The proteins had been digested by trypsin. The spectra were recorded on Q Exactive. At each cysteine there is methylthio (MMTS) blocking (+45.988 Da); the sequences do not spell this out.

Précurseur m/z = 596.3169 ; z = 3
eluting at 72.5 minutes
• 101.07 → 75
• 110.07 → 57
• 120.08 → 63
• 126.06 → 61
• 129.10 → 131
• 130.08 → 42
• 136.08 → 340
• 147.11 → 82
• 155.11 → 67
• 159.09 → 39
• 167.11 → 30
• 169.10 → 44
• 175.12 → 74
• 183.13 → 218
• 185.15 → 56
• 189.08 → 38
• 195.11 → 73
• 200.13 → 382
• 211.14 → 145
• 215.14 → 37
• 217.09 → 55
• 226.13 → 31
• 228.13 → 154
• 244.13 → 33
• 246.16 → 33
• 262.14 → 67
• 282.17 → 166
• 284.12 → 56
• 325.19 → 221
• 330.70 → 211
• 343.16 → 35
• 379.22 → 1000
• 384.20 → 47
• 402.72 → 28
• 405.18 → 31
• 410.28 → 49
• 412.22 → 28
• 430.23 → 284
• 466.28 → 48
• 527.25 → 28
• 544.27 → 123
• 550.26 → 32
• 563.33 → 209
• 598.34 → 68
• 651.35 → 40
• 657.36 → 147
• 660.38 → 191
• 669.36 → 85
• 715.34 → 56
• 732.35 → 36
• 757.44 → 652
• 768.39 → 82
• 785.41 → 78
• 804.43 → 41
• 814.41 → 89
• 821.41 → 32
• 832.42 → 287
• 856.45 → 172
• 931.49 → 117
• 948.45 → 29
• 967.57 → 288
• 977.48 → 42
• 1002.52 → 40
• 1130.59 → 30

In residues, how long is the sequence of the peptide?
17 residues long.

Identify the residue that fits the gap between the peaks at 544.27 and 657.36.
Measured gap 113.09 versus residue mass 113.08: a match to leucine or isoleucine (L/I).

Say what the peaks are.
147.11 -> y1 +K; 262.14 -> y2 +D; 430.23 -> y4 +PA; 544.27 -> y5 +N; 657.36 -> y6 +I; 785.41 -> y7 +Q; 856.45 -> y8 +A; 410.28 -> b4; 669.36 -> b7 +N(deam)GS; 832.42 -> b8 +Y; 931.49 -> b9 +V; 1002.52 -> b10 +A; 1130.59 -> b11 +Q; 244.13 -> y2-18; 412.22 -> y4-18; 768.39 -> y7-17; 821.41 -> y16-17(2+); 651.35 -> b7-18; 814.41 -> b8-18; 804.43 -> a8; 325.19 -> int INP; 136.08 -> imm. Y

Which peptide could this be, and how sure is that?
KPAIN(deam)GSYVAQINPADK
Match confidence: very likely
Next best: n/a

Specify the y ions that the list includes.
y1, y2, y4, y5, y6, y7 and y8.

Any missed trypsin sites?
No site was missed.

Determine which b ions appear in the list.
b4, b7, b8, b9, b10 and b11.